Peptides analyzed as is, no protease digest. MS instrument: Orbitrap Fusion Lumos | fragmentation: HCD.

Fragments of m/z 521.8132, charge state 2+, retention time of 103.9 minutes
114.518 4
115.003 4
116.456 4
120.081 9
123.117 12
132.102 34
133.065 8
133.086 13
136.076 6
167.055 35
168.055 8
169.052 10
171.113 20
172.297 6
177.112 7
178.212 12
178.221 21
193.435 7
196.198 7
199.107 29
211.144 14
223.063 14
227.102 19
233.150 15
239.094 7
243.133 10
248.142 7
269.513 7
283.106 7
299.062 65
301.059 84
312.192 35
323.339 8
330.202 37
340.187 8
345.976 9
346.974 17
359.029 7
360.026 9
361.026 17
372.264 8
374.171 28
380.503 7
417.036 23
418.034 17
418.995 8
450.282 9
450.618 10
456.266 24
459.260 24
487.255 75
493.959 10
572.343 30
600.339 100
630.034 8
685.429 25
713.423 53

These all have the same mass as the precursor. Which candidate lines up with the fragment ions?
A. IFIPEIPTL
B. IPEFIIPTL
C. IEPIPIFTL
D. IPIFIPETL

B, that is, IPEFIIPTL. Matched b and y ions per candidate: 5 for A, 8 for B, 4 for C and 3 for D.

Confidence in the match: 99%
Fragment assignments: [(132.10, "y1"), (233.15, "y2"), (330.20, "y3"), (211.14, "b2"), (340.19, "b3"), (487.26, "b4"), (600.34, "b5"), (713.42, "b6"), (685.43, "y6-18"), (312.19, "a3"), (459.26, "a4"), (572.34, "a5"), (374.17, "internal PEF"), (120.08, "imm(F)")]